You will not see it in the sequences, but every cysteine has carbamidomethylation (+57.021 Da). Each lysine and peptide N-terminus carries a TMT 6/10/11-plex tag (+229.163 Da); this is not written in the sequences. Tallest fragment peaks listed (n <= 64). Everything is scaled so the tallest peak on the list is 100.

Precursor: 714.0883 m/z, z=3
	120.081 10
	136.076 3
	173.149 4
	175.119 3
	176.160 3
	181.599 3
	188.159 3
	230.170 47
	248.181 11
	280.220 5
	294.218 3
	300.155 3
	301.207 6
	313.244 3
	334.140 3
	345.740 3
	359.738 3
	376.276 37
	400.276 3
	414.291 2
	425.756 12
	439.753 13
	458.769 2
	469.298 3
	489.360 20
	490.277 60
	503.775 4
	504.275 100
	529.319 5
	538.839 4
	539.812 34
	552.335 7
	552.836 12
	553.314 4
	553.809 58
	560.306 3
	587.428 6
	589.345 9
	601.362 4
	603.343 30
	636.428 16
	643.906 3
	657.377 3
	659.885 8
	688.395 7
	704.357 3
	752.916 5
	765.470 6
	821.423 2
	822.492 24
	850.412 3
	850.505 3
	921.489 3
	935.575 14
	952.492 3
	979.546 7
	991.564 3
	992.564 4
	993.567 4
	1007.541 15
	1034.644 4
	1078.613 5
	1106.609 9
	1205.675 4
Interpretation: KMCEVVLGEFLK, 0.99
Modified residues: only the fixed ones | Formula: C89[13C]12H169N18[15N]3O24S2 | Monoisotopic mass: 2139.2404 Da | Share of listed intensity explained: 65% | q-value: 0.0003 | Order taken from the database: none
Marked peaks:
| m/z | ion |
|---|---|
| 504.275 | b4^2 |
| 553.809 | b5^2 |
| 230.170 | intact tag |
| 376.276 | y1 |
| 603.343 | b6^2 |
| 822.492 | y5 |
| 489.360 | y2 |
| 636.428 | y3 |
| 1007.541 | b4 |
| 935.575 | y6 |
| 439.753 | b3^2 |
| 120.081 | Imm-F |
| 1106.609 | b5 |
| 659.885 | b7^2 |
| 979.546 | a4 |
| 688.395 | b8^2 |
| 587.428 | b1 |
| 765.470 | y4 |
| 752.916 | b9^2 |
| 1078.613 | a5 |
| 1205.675 | b6 |
| 1034.644 | y7 |
| 334.140 | GEF internal |
| 359.738 | b2^2 |
| 300.155 | LGE internal |
| 294.218 | b1^2 |
| 850.505 | a3 |

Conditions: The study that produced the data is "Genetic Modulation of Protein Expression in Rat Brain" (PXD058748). Organism of origin: Rattus norvegicus. Enzyme used for proteolysis: trypsin. Fragmentation: HCD; instrument: Orbitrap Fusion.